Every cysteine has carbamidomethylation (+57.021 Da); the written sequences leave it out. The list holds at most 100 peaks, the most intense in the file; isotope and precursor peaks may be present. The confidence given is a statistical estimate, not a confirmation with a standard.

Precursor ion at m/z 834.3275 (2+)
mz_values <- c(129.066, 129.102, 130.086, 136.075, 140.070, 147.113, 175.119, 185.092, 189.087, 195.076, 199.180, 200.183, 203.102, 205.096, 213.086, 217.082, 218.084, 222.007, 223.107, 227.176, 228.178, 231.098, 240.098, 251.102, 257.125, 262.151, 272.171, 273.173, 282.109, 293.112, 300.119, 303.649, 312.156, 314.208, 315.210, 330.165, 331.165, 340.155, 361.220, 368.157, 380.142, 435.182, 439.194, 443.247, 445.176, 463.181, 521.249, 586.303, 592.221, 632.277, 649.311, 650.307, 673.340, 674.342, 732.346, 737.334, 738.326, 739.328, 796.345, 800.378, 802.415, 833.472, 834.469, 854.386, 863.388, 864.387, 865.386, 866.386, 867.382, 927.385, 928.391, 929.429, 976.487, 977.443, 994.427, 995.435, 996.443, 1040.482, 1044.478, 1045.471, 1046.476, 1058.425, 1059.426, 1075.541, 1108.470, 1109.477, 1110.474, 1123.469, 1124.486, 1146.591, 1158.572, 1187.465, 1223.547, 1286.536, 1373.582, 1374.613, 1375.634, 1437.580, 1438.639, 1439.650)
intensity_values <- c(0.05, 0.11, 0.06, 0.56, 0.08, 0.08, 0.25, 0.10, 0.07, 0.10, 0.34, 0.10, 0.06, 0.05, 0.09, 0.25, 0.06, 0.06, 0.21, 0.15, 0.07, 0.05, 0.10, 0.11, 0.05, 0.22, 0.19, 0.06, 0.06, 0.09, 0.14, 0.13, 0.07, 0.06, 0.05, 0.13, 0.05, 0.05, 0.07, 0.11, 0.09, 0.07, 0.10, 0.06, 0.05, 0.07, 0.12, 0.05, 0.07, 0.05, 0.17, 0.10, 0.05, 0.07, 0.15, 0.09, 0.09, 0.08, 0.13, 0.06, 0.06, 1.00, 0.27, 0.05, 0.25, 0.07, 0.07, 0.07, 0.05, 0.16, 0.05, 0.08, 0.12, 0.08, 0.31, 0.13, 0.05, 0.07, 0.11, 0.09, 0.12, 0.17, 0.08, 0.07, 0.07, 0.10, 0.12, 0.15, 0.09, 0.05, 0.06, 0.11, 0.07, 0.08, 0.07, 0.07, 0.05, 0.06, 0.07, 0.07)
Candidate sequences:
1. ETSYEMMM[Oxidation]QCVSR | 95%
Mods: oxidation on M8
Chemical formula: C65H106N18O25S4
Mass error: -3.3 ppm
Bonds covered: 10 of 12
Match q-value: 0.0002
Protein match: Mitochondrial carrier homolog 1 (MTCH1, Q9NZJ7)
Protein positions: 197-209
Species: Homo sapiens
Precursor neutral mass: 1666.640 Da
Order not fixed by the main ion series: E1-T2, S3-Y4
Fragment matches: y1 = 175.119, y2 = 262.151, y3 = 361.220, y4 = 521.249, y5 = 649.311, y6 = 796.345, y7 = 927.385, y8 = 1058.425, y9 = 1187.465, b2 = 231.098, y5-NH3 = 632.277, y6-CH4SO = 732.346, y7-CH4SO = 863.388, y8-CH4SO = 994.427, y9-CH4SO = 1123.469, y10-CH4SO = 1286.536, b2-H2O = 213.086, b3-H2O = 300.119, b4-H2O = 463.181, b5-H2O = 592.221, a2 = 203.102, SYE internal = 380.142, Y immonium = 136.075, y7-CH4SO M+1 = 864.387, y7-CH4SO M+2 = 865.386, y7-CH4SO M+3 = 866.386, y7 M+1 = 928.391, y8-CH4SO M+1 = 995.435, y8-CH4SO M+2 = 996.443, y8 M+1 = 1059.426

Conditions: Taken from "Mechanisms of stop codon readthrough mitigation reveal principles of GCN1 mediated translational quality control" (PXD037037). The study covers Caenorhabditis elegans and Homo sapiens. Proteins were cut into peptides with trypsin. The mass spectrometer used was Q Exactive HF, with HCD as the fragmentation method.